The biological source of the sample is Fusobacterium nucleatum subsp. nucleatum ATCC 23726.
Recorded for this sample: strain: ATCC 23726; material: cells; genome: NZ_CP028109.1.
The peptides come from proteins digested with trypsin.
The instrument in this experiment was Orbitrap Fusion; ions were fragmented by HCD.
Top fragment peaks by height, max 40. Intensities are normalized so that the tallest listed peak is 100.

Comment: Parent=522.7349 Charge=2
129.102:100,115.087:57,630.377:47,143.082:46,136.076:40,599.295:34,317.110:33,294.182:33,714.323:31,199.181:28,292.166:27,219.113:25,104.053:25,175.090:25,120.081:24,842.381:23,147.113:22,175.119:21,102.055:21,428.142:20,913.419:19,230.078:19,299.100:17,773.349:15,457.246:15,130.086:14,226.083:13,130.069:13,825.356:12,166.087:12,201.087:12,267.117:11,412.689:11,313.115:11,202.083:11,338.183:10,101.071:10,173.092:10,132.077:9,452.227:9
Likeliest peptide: AAESNDYKF
Est. probability: 90%
PTMs: none; Theoretical neutral mass: 1043.4560 Da; Precursor mass error: -0.7 ppm; Explained intensity: 34%; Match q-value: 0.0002; From protein: Citrate lyase acyl carrier protein (citD, Q8RDW6); Location: 86-94; Observed mass: 1043.455 Da; Order not shown by the fragments: S4-D6
Annotated peaks:
129.102:100 [?],115.087:57 [a2],630.377:47 [?],143.082:46 [b2],136.076:40 [Imm-Y],599.295:34 [?],317.110:33 [internal-SND],294.182:33 [y2],714.323:31 [?],199.181:28 [?],292.166:27 [?],219.113:25 [?],104.053:25 [?],175.090:25 [?],120.081:24 [Imm-F],842.381:23 [?],147.113:22 [?],175.119:21 [?],102.055:21 [Imm-E],428.142:20 [?],913.419:19 [?],230.078:19 [?],299.100:17 [internal-SND-H2O],773.349:15 [y6],457.246:15 [y3],130.086:14 [?],226.083:13 [?],130.069:13 [?],825.356:12 [?],166.087:12 [y1],201.087:12 [?],267.117:11 [?],412.689:11 [?],313.115:11 [?],202.083:11 [?],338.183:10 [?],101.071:10 [?],173.092:10 [?],132.077:9 [?],452.227:9 [?]
Probable co-eluting peptide: MAQDFNYR (2+), giving 175.119 (y1), 338.183 (y2), 452.227 (y3), 599.295 (y4), 714.323 (y5), 842.381 (y6), 913.419 (y7)